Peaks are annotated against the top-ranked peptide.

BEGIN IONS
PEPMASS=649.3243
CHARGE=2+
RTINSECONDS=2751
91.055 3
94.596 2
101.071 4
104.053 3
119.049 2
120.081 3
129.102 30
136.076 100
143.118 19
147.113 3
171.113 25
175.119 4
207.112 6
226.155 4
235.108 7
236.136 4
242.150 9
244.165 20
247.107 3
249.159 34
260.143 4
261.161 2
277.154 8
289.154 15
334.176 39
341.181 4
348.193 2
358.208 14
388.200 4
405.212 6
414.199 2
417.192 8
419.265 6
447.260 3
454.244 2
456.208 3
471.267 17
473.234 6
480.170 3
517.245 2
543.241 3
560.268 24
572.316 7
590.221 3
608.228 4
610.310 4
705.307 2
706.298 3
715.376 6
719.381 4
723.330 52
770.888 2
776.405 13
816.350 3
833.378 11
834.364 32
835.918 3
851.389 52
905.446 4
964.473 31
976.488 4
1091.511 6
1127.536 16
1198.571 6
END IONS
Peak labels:
ion	m/z
y1 +K	147.113
y2 +P	244.165
y3 +N	358.208
y4 +D	473.234
y5 +S	560.268
y6 +Y	723.330
y7 +Q	851.389
y8 +I	964.473
y9 +Y	1127.536
y10 +A	1198.571
b2 +VA	171.113
b3 +Y	334.176
b4 +I	447.260
y1-H2O	129.102
y2-H2O	226.155
y3-NH3	341.181
y4-NH3	456.208
y5-NH3	543.241
y6-NH3	706.298
y7-H2O	833.378
y7-NH3	834.364
y7-H2O++	417.192
a2	143.118
a4	419.265
int(AY-CO)	207.112
int(AY)	235.108
int(IQ)	242.150
int(YI-CO)	249.159
int(YI)	277.154
int(AYI)	348.193
int(YIQ)	405.212
int(YSDN)	480.170
immonium Q	101.071
immonium Y	136.076
Putative IDs:
#1 VAYIQYSDNPK	almost certain
Precursor error: -0.7 ppm | Bond coverage: 10 of 10 | Organism: Segatella baroniae | Precursor neutral mass: 1296.634 Da | Order not shown by the fragments: none

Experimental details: The sample analysed here came from Segatella baroniae B14. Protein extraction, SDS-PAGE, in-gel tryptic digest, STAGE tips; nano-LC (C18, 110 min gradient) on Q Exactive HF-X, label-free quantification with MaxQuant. Recorded for this sample: strain: B14; material: cells; medium: M2-B. Protease used: trypsin. Spectra were acquired by HCD fragmentation.